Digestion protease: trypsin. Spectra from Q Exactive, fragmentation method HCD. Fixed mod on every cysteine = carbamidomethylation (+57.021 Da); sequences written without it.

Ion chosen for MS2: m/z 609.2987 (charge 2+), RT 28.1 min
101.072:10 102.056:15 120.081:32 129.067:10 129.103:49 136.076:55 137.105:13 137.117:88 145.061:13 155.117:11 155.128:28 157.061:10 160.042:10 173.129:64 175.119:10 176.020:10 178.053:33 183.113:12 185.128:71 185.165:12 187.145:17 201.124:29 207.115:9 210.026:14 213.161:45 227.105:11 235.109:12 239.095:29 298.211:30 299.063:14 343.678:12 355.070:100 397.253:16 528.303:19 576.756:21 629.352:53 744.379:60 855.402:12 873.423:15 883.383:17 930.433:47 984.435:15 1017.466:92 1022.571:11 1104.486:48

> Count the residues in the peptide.
11 amino acid residues.

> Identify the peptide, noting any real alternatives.
LSSGEDTTELR[+10.0083]
Probability correct: 0.99

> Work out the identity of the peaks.
1017.466  y9
185.128  y1
173.129  a2
744.379  y6
629.352  y5
930.433  y8
298.211  y2
201.124  b2
528.303  y4
102.056  Imm-E
873.423  y7
145.061  int(SG)
855.402  y7-H2O
183.113  b2-H2O

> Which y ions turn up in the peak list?
y1, y2, y4, y5, y6, y7, y8 and y9.

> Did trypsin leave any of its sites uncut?
No missed cleavages.